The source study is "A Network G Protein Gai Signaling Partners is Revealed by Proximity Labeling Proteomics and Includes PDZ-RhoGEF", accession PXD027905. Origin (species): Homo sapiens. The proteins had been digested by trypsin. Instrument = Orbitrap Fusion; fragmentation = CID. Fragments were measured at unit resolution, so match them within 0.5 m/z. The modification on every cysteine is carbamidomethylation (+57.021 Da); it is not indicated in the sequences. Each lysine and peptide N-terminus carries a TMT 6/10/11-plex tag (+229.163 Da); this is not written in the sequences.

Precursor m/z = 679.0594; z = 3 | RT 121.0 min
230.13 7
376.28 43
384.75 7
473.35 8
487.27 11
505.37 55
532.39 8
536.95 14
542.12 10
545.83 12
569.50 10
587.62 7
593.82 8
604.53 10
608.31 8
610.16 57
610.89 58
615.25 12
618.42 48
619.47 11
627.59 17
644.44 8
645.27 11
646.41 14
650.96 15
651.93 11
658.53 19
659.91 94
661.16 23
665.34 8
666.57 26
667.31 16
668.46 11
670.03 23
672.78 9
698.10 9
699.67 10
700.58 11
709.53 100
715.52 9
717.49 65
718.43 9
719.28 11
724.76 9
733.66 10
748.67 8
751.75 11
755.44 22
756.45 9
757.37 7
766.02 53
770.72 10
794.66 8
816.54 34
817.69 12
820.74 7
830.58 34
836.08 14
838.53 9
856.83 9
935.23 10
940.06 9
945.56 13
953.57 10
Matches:
  EPLWPTHEVVLEK	0.99
Modified residues: only the fixed ones | Monoisotopic mass: 2034.1556 Da | Intensity explained: 60% | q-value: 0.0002 | From protein: Bromodomain adjacent to zinc finger domain protein 2A (BAZ2A, Q9UIF9) | Precursor neutral mass: 2034.156 Da | Residues the ladder does not order: E1-L3, P5-T6
Annotation: y1 +K at 376.28 | y2 +E at 505.37 | y3 +L at 618.42 | y4 +V at 717.49 | y5 +V at 816.54 | y6 +E at 945.56 | y6++ at 473.35 | y7++ +H at 542.12 | b3 +EPL at 569.50 | b4 +W at 755.44 | b6 +PT at 953.57 | b7++ +H at 545.83 | b8++ +E at 610.16 | b9++ +V at 659.91 | b10++ +V at 709.53 | b11++ +L at 766.02 | b12++ +E at 830.58 | y2-H2O at 487.27 | b7-H2O++ at 536.95 | b9-H2O++ at 650.96 | y3 isotope at 619.47 | y4 isotope at 718.43 | b4 isotope at 756.45 | y5 isotope at 817.69